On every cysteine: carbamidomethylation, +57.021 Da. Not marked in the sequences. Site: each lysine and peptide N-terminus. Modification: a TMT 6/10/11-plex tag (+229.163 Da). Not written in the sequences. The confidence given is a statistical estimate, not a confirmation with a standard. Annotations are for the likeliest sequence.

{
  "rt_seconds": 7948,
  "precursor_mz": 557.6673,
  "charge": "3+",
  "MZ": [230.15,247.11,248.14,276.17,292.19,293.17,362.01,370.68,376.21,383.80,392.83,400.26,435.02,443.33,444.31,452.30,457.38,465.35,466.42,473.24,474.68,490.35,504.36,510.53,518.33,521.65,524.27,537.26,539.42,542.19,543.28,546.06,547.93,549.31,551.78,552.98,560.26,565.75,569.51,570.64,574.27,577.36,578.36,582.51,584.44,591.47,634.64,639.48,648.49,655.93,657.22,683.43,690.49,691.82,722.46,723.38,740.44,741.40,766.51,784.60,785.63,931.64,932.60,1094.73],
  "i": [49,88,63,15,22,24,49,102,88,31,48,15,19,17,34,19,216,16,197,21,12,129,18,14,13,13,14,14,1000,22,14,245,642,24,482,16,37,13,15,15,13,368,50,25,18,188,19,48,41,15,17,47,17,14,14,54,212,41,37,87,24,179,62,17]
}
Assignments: [(547.93, "b7++"), (577.36, "y3+"), (457.38, "b6-H2O++"), (740.44, "y4+"), (466.42, "b6++"), (591.47, "b8++"), (931.64, "b6+"), (490.35, "y2+"), (370.68, "y4++"), (376.21, "y1+"), (784.60, "b5+"), (932.60, "b6+ isotope"), (723.38, "y4-NH3+"), (578.36, "y3+ isotope"), (639.48, "b9-H2O++"), (392.83, "b5++"), (683.43, "b4+"), (648.49, "b9++"), (741.40, "y4+ isotope"), (560.26, "y3-NH3+"), (766.51, "b5-H2O+"), (444.31, "y5++"), (383.80, "b5-H2O++"), (582.51, "b8-H2O++"), (785.63, "b5+ isotope"), (473.24, "y2-NH3+")]
Top hit: LIINTFYSNK
Estimated confidence: near certain
Molecular formula: C73[13C]8H129N15[15N]2O20; Theoretical neutral mass: 1669.9809 Da; Explained intensity: 55%; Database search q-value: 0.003; Precursor neutral mass: 1669.980 Da; Specificity: one end was not made by the enzyme

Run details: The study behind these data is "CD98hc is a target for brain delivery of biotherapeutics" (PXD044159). Derived from Homo sapiens. Protease used: trypsin. The instrument was Orbitrap Fusion, and the fragmentation method was CID. Expect fragment mass errors of up to 0.5 m/z.